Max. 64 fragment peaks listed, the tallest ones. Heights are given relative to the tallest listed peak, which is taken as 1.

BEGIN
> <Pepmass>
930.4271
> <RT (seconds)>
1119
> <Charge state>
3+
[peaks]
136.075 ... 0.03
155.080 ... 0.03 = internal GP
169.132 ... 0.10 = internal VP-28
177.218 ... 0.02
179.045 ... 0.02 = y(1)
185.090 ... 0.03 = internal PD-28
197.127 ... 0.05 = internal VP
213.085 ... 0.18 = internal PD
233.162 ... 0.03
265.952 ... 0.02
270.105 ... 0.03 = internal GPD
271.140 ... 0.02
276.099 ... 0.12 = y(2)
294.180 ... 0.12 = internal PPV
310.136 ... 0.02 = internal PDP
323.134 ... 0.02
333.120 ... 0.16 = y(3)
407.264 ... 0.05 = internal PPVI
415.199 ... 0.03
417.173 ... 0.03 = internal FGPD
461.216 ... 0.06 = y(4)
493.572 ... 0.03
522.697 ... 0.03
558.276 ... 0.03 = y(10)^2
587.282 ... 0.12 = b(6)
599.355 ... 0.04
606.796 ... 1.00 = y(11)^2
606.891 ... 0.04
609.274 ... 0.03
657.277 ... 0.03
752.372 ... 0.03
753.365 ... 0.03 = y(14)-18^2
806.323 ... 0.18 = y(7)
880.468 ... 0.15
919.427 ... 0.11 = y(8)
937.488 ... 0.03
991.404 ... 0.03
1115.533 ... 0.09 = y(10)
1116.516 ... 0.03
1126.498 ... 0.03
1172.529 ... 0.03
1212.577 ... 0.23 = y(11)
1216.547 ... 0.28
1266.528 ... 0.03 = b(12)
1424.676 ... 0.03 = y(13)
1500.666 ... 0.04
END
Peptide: IGFGPDPTFSSC(+57.02)VPDPPVISEEKGPC(+57.02) (probable, 90%)
Modified residues: carbamidomethylation on C12 and carbamidomethylation on C26
Molecular formula: C123H185N29O41S2
Monoisotopic mass: 2788.2724 Da
Intensity explained: 74%
Backbone bonds with an ion: 11 of 25
Protein match: Latent-transforming growth factor beta-binding protein 1 (LTBP1, Q14766)
Residues: 654-679
Cleavage: one end was not made by the enzyme
Residues the ladder does not order: I1-D6, P7-C12, P14-D15, P17-V18, S20-E22

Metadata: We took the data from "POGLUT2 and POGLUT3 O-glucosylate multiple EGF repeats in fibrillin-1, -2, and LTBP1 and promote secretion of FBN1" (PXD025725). The biological material was derived from Homo sapiens. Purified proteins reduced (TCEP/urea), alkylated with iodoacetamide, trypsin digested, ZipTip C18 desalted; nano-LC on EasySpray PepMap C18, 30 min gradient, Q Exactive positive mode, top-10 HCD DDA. Sample conditions: strain: HEK293T; material: recombinant protein purified from conditioned medium; genotype: wild type; protein: LTBP1. The digesting enzyme was trypsin. Precursors were fragmented using HCD; instrument: Q Exactive.